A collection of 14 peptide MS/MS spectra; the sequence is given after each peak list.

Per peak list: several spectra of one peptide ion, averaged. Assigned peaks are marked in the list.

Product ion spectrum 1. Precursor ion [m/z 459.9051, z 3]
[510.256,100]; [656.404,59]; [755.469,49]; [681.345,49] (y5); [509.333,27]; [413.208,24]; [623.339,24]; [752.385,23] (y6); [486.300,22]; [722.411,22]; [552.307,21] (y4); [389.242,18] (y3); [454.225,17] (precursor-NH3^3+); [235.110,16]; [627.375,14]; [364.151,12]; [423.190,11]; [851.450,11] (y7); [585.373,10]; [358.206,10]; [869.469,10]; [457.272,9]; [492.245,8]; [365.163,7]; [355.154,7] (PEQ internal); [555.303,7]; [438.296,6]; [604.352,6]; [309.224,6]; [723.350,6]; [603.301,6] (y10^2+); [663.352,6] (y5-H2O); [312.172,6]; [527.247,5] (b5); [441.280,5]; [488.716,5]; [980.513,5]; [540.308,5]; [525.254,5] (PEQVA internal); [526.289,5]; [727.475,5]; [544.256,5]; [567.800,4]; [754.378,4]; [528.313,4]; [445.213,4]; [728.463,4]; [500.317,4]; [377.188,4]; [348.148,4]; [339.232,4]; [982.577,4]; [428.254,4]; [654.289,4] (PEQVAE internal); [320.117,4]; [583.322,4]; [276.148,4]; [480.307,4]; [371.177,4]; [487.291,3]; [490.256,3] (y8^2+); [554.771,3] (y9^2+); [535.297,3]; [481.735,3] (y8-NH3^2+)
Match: ATPEQVAEYTLR - 0.99
Theoretical neutral mass: 1376.6936 Da
Bond coverage: 8 of 11
Order taken from the database: A1-T2, T10-R12

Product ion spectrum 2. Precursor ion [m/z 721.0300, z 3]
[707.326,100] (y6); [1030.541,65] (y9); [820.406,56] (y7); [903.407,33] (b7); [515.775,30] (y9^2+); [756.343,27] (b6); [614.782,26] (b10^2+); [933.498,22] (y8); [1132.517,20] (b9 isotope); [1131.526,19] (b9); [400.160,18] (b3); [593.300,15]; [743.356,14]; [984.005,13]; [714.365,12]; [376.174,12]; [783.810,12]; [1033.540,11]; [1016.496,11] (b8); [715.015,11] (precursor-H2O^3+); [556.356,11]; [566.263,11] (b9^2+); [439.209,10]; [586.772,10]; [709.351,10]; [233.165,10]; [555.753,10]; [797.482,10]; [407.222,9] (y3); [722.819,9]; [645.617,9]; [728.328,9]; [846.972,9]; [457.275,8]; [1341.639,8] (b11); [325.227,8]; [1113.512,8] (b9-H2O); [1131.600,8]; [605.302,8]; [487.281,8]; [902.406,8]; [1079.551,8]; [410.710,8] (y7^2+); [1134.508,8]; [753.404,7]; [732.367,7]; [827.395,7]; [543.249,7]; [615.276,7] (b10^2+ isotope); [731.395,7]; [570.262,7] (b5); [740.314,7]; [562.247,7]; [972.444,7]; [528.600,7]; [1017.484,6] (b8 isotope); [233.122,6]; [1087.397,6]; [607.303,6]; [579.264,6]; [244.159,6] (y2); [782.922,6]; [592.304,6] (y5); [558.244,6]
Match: DFHIGWFLDPLIN(deam)GQYPK - 0.90; alternatively DFHIGWFLDPLINGQ(deam)YPK - 0.05
The site of the modification is ambiguous.
Theoretical neutral mass: 2160.0680 Da
Bond coverage: 12 of 17
Order taken from the database: D1-H3, I4-G5, G14-Q15, P17-K18

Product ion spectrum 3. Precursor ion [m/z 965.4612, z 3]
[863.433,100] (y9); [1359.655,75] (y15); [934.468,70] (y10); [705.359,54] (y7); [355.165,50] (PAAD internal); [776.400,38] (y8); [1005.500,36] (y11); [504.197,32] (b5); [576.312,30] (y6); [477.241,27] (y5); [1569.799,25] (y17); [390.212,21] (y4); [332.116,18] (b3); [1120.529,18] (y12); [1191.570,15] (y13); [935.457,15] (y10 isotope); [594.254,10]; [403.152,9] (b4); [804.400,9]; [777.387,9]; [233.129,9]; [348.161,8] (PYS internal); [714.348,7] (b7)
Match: DTDATPLPYSYTPLPAADAASAEVSGTGR - 0.99
Theoretical neutral mass: 2893.3618 Da
Bond coverage: 16 of 28
Order taken from the database: D1-D3, P6-L7, P8-T12, P13-L14, P15-A16, G26-R29

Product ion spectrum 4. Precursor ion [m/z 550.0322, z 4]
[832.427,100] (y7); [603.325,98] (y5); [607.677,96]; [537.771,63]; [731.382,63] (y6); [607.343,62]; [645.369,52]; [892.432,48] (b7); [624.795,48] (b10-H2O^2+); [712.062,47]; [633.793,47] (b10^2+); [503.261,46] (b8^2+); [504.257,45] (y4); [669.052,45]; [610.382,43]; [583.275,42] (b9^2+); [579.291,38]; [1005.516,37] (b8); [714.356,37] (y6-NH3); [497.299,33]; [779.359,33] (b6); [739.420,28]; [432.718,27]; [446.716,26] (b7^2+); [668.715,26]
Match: DSHRPWLLC(cam)TVTQVEEVK - 0.99
Theoretical neutral mass: 2196.0997 Da
Bond coverage: 9 of 17
Order taken from the database: D1-W6, E15-K18

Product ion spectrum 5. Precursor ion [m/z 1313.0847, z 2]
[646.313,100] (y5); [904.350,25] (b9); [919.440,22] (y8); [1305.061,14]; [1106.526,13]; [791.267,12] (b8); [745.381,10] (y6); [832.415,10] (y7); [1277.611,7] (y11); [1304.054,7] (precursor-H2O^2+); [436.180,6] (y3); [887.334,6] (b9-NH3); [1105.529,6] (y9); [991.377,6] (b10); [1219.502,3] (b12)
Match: DDGQSSSNISLDETAWSSVPLC(cam)EK - 0.90
Theoretical neutral mass: 2624.1548 Da
Bond coverage: 11 of 23
Order taken from the database: D1-N8, L11-D12, T14-A15, P20-L21, C22-K24

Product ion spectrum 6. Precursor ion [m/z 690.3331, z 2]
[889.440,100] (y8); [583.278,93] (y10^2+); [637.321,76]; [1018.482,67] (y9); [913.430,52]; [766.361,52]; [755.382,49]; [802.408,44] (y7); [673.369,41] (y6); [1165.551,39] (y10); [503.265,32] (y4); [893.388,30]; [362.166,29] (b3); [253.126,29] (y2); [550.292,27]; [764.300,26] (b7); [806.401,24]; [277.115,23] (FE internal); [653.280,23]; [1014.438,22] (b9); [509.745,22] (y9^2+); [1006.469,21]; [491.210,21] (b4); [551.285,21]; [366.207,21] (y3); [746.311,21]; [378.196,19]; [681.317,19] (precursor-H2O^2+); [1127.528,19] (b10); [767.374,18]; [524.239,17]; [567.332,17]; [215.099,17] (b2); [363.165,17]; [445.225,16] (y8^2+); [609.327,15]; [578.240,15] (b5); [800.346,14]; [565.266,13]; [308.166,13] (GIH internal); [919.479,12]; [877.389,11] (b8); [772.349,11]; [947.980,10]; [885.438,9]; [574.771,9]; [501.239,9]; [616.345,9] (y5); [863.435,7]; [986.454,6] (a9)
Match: DVFESEGIHIPH - 0.99
Theoretical neutral mass: 1378.6517 Da
Bond coverage: 9 of 11
Order taken from the database: D1-V2, P11-H12

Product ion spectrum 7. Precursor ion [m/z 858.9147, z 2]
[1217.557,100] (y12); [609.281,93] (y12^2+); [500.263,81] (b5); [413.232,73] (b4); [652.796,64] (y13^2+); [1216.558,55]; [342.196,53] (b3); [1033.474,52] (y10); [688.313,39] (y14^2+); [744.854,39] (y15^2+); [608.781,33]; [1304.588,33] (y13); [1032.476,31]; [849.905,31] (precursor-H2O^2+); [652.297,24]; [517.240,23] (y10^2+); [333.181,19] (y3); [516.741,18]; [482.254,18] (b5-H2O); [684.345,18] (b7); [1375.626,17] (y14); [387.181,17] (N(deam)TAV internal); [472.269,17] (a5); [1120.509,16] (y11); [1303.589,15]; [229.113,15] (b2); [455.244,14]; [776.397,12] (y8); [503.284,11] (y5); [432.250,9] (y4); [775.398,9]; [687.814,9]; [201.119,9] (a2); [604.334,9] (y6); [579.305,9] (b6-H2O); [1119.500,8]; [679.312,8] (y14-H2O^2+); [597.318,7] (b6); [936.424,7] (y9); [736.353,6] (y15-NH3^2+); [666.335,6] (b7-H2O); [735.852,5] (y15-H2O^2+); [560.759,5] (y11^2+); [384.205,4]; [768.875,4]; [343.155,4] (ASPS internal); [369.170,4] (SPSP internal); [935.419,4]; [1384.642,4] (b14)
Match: DIIASPSPC(cam)GN(deam)TAVSAR - 0.99
Theoretical neutral mass: 1715.8148 Da
Bond coverage: 12 of 16
Order taken from the database: D1-I2, G10-N11, S15-R17

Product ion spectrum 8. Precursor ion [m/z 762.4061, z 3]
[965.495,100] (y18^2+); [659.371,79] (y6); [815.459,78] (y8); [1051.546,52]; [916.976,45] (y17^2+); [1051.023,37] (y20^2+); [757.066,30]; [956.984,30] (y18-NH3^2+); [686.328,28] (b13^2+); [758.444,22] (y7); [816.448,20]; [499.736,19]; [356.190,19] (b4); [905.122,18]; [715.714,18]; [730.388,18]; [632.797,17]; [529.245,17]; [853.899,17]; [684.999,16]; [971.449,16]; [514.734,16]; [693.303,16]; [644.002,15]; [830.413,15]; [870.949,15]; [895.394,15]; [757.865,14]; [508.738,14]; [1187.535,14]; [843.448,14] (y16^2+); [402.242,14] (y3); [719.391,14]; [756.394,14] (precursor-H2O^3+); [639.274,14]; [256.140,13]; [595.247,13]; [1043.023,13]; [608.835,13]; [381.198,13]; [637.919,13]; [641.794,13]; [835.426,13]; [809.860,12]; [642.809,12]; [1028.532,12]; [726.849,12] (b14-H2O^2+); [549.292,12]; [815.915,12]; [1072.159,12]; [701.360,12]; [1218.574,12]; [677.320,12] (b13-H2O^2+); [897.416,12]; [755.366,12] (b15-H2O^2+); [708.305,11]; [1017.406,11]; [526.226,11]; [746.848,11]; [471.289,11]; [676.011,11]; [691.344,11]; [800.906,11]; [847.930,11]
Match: AIGNPFGFDHTLTVGVISGLNR - 0.90
Theoretical neutral mass: 2284.1964 Da
Bond coverage: 9 of 21
Order taken from the database: A1-I2, G3-N4, G7-T13, I17-G19, L20-R22

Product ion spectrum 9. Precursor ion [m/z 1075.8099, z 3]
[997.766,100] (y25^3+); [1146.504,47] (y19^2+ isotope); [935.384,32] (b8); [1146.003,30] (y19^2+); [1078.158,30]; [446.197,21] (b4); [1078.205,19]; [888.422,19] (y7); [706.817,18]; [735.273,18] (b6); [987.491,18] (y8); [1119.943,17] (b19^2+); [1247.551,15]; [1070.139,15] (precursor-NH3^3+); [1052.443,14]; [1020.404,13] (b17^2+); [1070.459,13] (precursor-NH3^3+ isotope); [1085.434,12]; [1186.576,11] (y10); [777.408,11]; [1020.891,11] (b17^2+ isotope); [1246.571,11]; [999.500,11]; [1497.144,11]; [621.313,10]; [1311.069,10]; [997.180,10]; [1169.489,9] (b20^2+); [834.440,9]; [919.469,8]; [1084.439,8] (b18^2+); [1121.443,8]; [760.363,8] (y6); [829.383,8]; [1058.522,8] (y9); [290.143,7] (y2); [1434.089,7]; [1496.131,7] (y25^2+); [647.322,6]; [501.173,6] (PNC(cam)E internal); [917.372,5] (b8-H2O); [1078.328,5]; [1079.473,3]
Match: AYPNC(cam)ETVPC(cam)EHFDTAFQAVQNWVADR - 0.90
Theoretical neutral mass: 3224.4080 Da
Bond coverage: 10 of 26
Order taken from the database: A1-Y2, P3-N4, C5-E6, T7-V8, P9-F17, N22-A25, D26-R27

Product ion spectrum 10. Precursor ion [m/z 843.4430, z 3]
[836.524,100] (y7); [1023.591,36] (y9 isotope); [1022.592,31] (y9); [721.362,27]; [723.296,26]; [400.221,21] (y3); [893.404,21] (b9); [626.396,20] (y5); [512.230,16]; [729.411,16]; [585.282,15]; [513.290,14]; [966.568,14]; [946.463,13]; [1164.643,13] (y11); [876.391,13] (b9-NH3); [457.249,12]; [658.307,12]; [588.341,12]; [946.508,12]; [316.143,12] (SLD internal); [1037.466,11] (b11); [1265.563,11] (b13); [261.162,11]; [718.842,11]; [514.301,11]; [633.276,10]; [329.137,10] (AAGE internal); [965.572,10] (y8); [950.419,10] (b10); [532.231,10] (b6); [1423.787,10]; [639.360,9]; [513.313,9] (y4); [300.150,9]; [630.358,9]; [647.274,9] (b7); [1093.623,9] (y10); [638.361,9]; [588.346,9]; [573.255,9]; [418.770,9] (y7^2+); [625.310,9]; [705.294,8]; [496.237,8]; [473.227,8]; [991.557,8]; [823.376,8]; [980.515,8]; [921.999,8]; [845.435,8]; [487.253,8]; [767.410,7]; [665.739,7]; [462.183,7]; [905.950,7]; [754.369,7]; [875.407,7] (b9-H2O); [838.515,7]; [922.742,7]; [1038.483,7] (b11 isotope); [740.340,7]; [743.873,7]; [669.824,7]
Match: AAAGFNDFVGSLDVAAGEPLLLPQR - 0.99
Theoretical neutral mass: 2527.3071 Da
Bond coverage: 14 of 24
Order taken from the database: A1-N6, F8-V9, L12-D13, P19-L20, P23-R25

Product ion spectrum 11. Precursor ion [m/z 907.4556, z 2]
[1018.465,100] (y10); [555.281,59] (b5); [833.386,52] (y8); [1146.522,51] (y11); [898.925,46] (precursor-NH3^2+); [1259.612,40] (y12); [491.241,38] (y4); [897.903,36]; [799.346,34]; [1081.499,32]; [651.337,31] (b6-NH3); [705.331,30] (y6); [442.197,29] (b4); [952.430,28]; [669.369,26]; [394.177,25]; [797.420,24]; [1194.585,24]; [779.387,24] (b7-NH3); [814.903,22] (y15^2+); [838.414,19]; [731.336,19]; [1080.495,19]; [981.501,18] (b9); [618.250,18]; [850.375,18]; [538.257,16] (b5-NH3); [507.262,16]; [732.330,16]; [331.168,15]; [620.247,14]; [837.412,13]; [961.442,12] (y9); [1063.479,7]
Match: ANQQLLQGQGADVSQEK - 0.99
Theoretical neutral mass: 1812.8966 Da
Bond coverage: 9 of 16
Order taken from the database: A1-N2, G10-A11, D12-V13, S14-K17

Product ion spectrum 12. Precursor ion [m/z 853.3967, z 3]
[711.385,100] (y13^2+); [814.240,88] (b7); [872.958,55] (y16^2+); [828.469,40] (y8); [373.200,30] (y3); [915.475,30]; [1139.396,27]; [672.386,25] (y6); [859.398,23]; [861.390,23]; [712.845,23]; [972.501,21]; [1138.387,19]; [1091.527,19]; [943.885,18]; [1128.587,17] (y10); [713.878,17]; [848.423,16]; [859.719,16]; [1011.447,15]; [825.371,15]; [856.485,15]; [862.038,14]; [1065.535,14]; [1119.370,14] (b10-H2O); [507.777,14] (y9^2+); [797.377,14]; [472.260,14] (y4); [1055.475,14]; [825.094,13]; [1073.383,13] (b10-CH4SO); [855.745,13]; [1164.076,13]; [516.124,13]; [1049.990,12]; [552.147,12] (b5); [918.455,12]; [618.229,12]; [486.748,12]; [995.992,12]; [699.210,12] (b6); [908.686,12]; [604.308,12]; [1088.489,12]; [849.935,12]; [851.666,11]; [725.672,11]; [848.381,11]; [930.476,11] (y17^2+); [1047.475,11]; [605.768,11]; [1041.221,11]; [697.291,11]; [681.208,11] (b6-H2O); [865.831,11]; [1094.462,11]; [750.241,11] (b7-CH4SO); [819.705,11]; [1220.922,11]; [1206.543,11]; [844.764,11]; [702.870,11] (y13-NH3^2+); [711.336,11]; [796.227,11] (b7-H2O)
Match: DDSSM(ox)FDPPEPPVNWGVSIVPEK - 0.90
Theoretical neutral mass: 2557.1683 Da
Bond coverage: 10 of 22
Order taken from the database: D1-M5, P8-E10, P11-V13, G16-V17, S18-I19, P21-K23

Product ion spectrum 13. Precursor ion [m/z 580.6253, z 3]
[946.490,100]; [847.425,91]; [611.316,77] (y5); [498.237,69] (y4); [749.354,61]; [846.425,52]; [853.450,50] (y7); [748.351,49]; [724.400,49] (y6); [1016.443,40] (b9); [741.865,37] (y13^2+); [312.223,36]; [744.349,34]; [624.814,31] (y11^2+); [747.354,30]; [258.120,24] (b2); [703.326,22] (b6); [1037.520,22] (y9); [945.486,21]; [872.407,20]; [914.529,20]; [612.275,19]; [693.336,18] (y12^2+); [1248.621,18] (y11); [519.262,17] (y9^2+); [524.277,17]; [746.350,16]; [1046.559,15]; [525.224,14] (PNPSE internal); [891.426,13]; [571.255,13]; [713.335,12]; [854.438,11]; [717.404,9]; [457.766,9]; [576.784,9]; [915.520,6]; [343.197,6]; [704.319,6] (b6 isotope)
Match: AWPHPNPSELLDAHR - 0.99
Theoretical neutral mass: 1738.8540 Da
Bond coverage: 8 of 14
Order taken from the database: A1-W2, P5-N6, P7-S8, D12-R15

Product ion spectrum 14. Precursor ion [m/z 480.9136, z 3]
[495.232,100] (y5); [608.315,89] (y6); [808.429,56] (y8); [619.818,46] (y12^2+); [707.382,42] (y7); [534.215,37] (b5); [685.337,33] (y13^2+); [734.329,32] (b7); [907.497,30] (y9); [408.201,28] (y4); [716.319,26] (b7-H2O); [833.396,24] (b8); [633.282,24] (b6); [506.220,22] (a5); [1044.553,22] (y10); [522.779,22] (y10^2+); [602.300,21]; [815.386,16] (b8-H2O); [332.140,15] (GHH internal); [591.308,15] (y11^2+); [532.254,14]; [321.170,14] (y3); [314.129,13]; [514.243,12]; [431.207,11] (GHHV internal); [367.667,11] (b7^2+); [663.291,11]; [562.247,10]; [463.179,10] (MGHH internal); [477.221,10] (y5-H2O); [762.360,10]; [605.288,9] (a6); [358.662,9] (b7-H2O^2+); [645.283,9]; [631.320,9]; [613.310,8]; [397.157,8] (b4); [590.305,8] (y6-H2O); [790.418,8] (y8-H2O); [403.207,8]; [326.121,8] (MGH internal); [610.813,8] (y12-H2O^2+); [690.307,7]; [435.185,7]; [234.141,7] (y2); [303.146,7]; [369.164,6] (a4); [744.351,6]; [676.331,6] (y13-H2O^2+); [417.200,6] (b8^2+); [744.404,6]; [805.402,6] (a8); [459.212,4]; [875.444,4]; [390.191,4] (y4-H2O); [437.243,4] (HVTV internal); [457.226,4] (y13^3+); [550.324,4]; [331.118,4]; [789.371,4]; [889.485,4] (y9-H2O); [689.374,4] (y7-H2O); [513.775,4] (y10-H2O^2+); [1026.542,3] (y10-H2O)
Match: AMGHHVTVISSSSK - 0.99
Theoretical neutral mass: 1439.7191 Da
Bond coverage: 12 of 13
Protein: Probable cinnamyl alcohol dehydrogenase (CAD, O24562)
Order taken from the database: S13-K14

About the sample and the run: The analysed material came from Zea mays. Fragmentation type: CID.